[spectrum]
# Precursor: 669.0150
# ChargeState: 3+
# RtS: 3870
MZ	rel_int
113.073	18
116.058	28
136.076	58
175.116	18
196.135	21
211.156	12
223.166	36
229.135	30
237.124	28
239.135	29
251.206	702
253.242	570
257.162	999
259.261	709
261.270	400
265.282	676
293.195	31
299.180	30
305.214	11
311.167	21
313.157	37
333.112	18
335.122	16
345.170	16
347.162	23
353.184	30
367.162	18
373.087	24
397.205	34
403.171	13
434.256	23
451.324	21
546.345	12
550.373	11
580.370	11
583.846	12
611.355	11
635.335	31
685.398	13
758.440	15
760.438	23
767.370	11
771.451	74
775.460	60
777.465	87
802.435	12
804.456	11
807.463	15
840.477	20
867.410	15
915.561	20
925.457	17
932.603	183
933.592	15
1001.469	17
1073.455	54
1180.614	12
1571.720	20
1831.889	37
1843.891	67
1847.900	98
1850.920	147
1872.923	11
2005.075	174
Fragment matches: 451.32 = y1, 932.60 = y5, 434.26 = b1, 635.34 = b3, 1073.46 = b6, 915.56 = y5-17, 136.08 = imm Y, 305.21 = intact tag
Putative IDs:
1. (+304.21)-ESNC(+57.02)YDPERVK(+304.21), very likely, 90%
Modified residues: a TMTpro tag on the N-terminus, carbamidomethylation on C4 and a TMTpro tag on K11
Theoretical neutral mass: 2004.0232 Da
Mass error: -0.0 ppm
Cleavages seen: 4 of 10
Precursor neutral mass: 2004.023 Da

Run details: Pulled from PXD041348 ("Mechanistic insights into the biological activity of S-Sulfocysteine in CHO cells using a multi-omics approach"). Derived from Cricetulus griseus. The sample: run type: fraction series; strain: CHO-K1 GS; material: cells; extract: tryptic peptides, high pH reversed-phase fraction; fraction: fraction 2. Proteins were digested with trypsin. Mass spectrometer: timsTOF Pro.